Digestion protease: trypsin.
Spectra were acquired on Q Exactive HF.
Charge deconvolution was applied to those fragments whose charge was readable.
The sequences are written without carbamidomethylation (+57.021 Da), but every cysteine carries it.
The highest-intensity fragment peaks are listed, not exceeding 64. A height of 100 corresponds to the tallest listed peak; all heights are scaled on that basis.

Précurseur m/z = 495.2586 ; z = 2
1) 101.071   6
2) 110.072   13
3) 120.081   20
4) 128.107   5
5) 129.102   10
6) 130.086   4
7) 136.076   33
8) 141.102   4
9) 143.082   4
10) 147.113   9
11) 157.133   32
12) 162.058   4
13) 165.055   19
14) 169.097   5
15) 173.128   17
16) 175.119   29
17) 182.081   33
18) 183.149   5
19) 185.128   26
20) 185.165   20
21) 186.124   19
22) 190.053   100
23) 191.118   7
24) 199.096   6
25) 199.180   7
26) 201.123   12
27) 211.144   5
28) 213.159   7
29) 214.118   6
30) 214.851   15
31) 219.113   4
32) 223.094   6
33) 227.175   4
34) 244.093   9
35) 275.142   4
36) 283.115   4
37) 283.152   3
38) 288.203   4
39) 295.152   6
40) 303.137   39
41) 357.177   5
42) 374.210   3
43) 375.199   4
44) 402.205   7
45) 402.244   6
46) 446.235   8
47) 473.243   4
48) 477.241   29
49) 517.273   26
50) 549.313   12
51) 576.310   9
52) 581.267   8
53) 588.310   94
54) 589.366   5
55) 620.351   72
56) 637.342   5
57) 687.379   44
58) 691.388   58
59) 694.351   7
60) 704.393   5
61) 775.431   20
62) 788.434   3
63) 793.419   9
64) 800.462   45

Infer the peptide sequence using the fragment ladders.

A precursor at m/z 495.2586 with charge 2+ means a neutral mass of 988.503 Da.

y ladder (C-terminus first), start = water + proton (19.018):
y1 175.119: +156.101 = R
y3 375.199: +200.080 = a gap consistent with A + E
y4 446.235: +71.036 = A
y5 517.273: +71.038 = A
y6 588.310: +71.037 = A
y7 687.379: +99.069 = V
y8 800.462: +113.083 = L/I
Difference between MH+ and the last y ion: 189.05 = M(+15.99) with the terminal +42.01

b series, N-terminal end first, starting from the mass of a proton (1.007):
b1 190.053: +189.046 = M(+15.99) with the terminal +42.01
b2 303.137: +113.084 = L/I
b3 402.205: +99.068 = V
b4 473.243: +71.038 = A

That gives (+42.01)-M(+15.99)LVAAA(200.080 Da)R; these steps do not settle the rest. I and L are not distinguished.

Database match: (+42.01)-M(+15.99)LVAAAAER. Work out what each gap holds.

- AE: calculated 200.080, observed 200.080
The peptide's calculated mass is 988.501 Da.

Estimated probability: 99%
Fragment assignments:
y1+: 175.119
y3+: 375.199
y4+: 446.235
y5+: 517.273
y6+: 588.310
y7+: 687.379
y8+: 800.462
b1+: 190.053
b2+: 303.137
b3+: 402.205
b4+: 473.243
a1+: 162.058
a2+: 275.142
a3+: 374.210
internal-AAA: 214.118